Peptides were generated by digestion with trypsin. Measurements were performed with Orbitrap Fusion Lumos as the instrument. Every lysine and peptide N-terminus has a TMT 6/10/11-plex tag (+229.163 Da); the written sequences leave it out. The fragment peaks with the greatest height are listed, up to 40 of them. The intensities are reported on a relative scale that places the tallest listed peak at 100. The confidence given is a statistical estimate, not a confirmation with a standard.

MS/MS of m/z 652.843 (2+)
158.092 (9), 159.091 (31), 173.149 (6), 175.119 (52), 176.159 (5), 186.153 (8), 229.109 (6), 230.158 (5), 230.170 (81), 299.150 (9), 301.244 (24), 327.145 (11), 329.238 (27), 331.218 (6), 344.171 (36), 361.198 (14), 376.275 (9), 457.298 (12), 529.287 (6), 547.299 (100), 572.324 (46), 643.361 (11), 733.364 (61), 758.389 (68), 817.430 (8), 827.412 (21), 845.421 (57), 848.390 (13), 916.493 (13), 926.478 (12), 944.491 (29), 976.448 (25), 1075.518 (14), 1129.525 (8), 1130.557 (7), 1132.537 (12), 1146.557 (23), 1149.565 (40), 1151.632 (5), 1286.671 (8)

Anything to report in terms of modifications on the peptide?
No, none to report.

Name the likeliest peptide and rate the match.
VQDADSVWR [0.99]

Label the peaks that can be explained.
158.092 → y1-NH3
159.091 → imm. W
175.119 → y1
230.170 → whole tag
301.244 → a1
329.238 → b1
344.171 → y2-NH3
361.198 → y2
457.298 → b2
529.287 → y4-H2O
547.299 → y4
572.324 → b3
643.361 → b4
733.364 → y6
758.389 → b5
817.430 → a6
827.412 → b6-H2O
845.421 → b6
848.390 → y7
916.493 → a7
926.478 → b7-H2O
944.491 → b7
976.448 → y8

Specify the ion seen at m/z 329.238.
The identity of the m/z 329.238 peak is b1: the first residue (V), charge 1+.